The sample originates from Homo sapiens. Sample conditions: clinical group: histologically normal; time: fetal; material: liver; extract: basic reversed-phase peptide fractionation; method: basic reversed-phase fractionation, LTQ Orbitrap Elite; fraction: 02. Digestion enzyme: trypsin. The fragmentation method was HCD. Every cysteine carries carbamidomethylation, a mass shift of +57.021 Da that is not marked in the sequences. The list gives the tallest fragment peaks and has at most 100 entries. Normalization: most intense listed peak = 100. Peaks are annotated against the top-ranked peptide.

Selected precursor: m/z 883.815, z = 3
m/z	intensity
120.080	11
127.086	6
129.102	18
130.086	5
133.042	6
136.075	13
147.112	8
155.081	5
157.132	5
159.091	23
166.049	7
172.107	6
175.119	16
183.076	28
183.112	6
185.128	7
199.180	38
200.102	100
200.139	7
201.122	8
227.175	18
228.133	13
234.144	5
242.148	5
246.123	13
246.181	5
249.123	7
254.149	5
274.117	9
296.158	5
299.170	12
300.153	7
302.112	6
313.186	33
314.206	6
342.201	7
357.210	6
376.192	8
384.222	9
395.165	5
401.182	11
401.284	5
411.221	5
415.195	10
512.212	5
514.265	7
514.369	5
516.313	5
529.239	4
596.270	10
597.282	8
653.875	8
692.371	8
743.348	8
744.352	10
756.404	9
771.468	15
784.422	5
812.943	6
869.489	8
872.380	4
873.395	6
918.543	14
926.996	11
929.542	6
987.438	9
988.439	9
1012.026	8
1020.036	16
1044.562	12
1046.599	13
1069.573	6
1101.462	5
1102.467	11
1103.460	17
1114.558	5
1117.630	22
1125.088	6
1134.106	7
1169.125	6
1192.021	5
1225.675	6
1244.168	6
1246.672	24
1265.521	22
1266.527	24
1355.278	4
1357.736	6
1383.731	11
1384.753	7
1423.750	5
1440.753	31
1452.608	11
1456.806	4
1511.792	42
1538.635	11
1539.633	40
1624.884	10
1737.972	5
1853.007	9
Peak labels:
200.10 b2
1511.79 y14
199.18 internal LI-28
313.19 b3
1440.75 y13
183.08 b2-17
1246.67 y11
159.09 immonium W
1117.63 y10
227.18 internal LI
1020.04 y18(2+)
175.12 y1
771.47 y7
918.54 y8
1046.60 y9
228.13 internal QV
299.17 internal AQV
927.00 y17(2+)
401.18 internal VWD
1383.73 y12
120.08 immonium F
415.20 internal WDL
1624.88 y15
274.12 internal WD-28
756.40 y14(2+)
384.22 b4
1853.01 y17
692.37 y12(2+)
869.49 y16(2+)
342.20 internal DLI
514.27 internal VWDL
185.13 internal IA
200.14 internal QV-28
302.11 internal WD
1169.13 y21(2+)
1069.57 y19(2+)
1225.68 y22(2+)
812.94 y15(2+)
172.11 a2
1125.09 b21(2+)
514.37 y4
242.15 internal QI
401.28 y3
395.17 internal AGHE
1423.75 y13-17
157.13 internal IA-28
296.16 b3-17
1737.97 y16
529.24 internal QVWD
What it could be:
- AQIAQVWDLIAGHEAQFGAELLLR	0.99
Matched intensity: 60%; Protein: Hemoglobin subunit mu (HBM, Q6B0K9); Location: 8-31; Organism: Homo sapiens; Observed mass: 2648.423 Da